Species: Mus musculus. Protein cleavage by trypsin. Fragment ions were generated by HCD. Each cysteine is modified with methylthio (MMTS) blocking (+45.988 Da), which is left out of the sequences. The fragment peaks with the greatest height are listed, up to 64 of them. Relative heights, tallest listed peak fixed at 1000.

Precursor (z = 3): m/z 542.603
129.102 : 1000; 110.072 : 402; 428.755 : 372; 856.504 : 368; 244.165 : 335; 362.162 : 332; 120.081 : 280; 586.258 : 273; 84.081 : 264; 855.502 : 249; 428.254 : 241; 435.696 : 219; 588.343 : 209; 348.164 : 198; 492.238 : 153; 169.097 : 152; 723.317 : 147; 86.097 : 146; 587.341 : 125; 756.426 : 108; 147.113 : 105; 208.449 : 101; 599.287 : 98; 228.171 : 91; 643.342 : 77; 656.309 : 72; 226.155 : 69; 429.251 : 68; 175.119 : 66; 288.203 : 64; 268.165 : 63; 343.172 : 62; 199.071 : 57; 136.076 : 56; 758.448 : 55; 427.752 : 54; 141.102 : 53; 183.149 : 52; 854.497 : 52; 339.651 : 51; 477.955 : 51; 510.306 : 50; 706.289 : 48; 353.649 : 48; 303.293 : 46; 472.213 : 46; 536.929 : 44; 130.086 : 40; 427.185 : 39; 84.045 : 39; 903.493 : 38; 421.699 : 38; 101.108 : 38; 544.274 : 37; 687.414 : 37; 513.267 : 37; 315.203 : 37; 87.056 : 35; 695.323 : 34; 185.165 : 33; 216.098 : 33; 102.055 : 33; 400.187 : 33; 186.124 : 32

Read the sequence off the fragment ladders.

The uncharged mass of the precursor at m/z 542.603 (3+) is 1624.787 Da.

y-ion series, C-terminus onward, starting at 19.018 (water plus a proton):
y1 147.113: +128.095 = K
y2 244.165: +97.052 = P
y3 315.203: +71.038 = A
y5 544.274: +229.071 = possibly D + N (order not shown)
y6 643.342: +99.068 = V
y7 756.426: +113.084 = L/I
y8 903.493: +147.067 = F
The whole peptide (MH+) lies 722.30 above the last y ion, matching an unread stretch

b series, N-terminal residue first, counted from a proton (1.007):
b(n) 343.172: +342.165 = possibly R + W (order not shown)
b(n) 472.213: +129.041 = E
b(n) 586.258: +114.045 = N
b(n) 723.317: +137.059 = H

From these steps alone: {342.165}ENHFLV{229.071}APK. Mass does not tell L from I, so L stands for either.

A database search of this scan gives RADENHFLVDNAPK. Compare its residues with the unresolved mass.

342.165 Da is RAD, whose residues add up to 342.165.
229.071 Da is DN, whose residues add up to 229.070.
Whole peptide: calculated 1624.796 Da, measured 1624.787.

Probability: 0.99
Fragment assignments: immonium E-H2O 84.05, immonium K-NH3 84.08, immonium L/I 86.10, immonium N 87.06, immonium K 101.11, immonium E 102.06, immonium H 110.07, immonium F 120.08, y1-H2O 129.10, y1-NH3 130.09, internal-AP-CO 141.10, y1 147.11, internal-AP 169.10, y2-H2O 226.16, y2 244.17, y3 315.20, b3 343.17, b6-NH3++ 353.65, b6++ 362.16, b7-NH3++ 427.19, b7++ 435.70, b4 472.21, b8++ 492.24, parent-NH3+++ 536.93, y5 544.27, b5 586.26, b10++ 599.29, y6 643.34, b11++ 656.31, a6 695.32, b6-NH3 706.29, b6 723.32, y7 756.43, y8 903.49